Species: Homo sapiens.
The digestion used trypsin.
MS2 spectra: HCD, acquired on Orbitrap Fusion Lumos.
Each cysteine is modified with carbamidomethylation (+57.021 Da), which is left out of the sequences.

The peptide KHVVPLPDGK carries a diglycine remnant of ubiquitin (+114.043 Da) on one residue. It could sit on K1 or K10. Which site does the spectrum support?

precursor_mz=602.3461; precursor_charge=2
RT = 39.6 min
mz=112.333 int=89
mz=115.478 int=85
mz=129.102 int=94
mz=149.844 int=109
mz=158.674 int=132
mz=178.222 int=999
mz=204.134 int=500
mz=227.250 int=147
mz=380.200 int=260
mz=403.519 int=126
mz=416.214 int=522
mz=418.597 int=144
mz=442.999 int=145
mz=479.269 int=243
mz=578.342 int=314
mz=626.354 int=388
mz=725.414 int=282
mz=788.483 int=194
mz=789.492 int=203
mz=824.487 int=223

The modification is on K1: K(gg)HVVPLPDGK. K1 accounts for y2 at 204.134, y4 at 416.214 and y6 at 626.354, which K10 cannot do.

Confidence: very high, 99%
Fragment ions: y2 (204.134) | y4 (416.214) | y6 (626.354) | y7 (725.414) | y8 (824.487) | b2 (380.200) | b3 (479.269) | b4 (578.342) | b6 (788.483) | y1-H2O (129.102)